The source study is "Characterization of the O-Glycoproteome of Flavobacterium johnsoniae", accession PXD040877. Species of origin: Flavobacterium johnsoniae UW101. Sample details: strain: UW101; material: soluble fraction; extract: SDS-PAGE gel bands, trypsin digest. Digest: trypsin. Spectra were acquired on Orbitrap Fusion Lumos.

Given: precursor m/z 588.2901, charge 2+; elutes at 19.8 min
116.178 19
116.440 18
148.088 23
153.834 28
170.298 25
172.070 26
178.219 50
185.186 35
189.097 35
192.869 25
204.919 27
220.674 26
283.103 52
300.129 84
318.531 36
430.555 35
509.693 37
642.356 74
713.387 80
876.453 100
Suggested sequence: NGQYASLSHAK
Assignment confidence: 90%
Calculated mass: 1174.5731 Da
Mass error: -6.3 ppm
Share of listed intensity explained: 50%
Backbone bonds with an ion: 4 of 10
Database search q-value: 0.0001
Neutral mass: 1174.566 Da
Order taken from the database: N1-G2, S6-K11
Peaks accounted for: {"b2": 172.070, "b3-NH3": 283.103, "b3": 300.129, "y6": 642.356, "y7": 713.387, "y8": 876.453}